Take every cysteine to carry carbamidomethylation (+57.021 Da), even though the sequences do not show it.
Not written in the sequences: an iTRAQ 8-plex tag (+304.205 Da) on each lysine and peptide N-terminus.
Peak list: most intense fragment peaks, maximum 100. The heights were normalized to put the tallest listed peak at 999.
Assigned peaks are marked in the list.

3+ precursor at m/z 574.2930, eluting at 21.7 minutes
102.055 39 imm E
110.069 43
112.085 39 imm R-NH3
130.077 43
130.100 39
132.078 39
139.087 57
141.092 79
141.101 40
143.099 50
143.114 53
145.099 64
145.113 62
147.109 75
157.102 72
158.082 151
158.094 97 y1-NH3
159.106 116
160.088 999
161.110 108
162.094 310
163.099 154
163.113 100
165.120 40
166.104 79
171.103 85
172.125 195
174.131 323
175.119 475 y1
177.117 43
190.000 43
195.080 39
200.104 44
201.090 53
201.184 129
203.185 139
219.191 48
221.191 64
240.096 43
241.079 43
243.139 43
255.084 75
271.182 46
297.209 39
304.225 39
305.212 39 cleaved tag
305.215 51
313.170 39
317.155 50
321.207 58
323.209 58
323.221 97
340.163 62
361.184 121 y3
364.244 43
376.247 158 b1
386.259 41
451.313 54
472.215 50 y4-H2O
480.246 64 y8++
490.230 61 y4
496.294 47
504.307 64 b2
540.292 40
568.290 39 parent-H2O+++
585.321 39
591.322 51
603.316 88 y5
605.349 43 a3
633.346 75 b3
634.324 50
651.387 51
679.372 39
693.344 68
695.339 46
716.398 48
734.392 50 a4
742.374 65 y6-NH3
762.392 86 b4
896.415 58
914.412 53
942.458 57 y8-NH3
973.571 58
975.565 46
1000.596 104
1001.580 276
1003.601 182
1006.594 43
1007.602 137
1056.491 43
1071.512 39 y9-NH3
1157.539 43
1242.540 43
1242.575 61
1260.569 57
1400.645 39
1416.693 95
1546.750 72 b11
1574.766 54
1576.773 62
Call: AQEEAERLEADR
Conf.: very high, 99%
Elemental formula: C63[13C]7H117N22[15N]O27
Calculated mass: 1719.8694 Da
Mass error: -7.1 ppm
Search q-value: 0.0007
Observed mass: 1719.857 Da
Order not shown by the fragments: A5-R7, A10-D11

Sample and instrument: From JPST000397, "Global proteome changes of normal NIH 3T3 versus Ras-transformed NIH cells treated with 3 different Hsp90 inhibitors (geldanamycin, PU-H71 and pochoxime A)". The sample analysed here came from Mus musculus. Experimental condition: material: cultured fibroblast cells; time: 24 h treatment; medium: DMEM with 10% fetal bovine serum; mixed in run: normal NIH-3T3 and Ras-transformed NIH-3T3 cells treated with vehicle (DMSO), geldanamycin, PU-H71 or pochoxime A. Proteins were cut into peptides with trypsin. Instrument | TripleTOF 5600.